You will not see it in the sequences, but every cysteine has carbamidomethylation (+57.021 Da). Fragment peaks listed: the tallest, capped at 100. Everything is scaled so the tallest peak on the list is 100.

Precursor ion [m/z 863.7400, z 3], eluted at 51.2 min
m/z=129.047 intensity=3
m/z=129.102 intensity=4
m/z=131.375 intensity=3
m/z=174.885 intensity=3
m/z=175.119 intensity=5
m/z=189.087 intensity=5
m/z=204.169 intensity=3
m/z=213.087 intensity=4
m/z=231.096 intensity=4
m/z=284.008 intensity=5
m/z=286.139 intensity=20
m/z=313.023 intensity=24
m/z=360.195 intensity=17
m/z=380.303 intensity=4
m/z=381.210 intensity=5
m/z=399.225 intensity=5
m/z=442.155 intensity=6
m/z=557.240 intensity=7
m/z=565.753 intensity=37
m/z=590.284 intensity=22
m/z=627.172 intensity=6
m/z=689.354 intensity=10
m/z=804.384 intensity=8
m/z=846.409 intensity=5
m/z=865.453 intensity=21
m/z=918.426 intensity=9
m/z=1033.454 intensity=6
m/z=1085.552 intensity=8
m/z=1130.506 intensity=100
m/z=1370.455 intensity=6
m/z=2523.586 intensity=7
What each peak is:
* 175.119 = y1
* 360.195 = y3
* 590.284 = y5
* 689.354 = y6
* 804.384 = y7
* 918.426 = y8
* 1033.454 = y9
* 1130.506 = y10
* 565.753 = y10(2+)
* 286.139 = b3
* 399.225 = b4
* 1085.552 = b11
* 557.240 = y10-17(2+)
* 381.210 = b4-18
* 189.087 = ST internal
* 213.087 = PD internal
* 231.096 = TE internal
* 442.155 = PDND internal
Peptide call: EGVILTNESAASTGQPDNDVTEGQR with an M+1 precursor (highly likely, 90%)
Formula: C104H170N32O45
Matched intensity: 75%
Cleavages seen: 11 of 24
Source protein: RNA cytosine C(5)-methyltransferase NSUN2 (NSUN2, Q08J23)
Species: Homo sapiens

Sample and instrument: The sample material stems from Homo sapiens. Protease used: trypsin. Peptides were fragmented with HCD.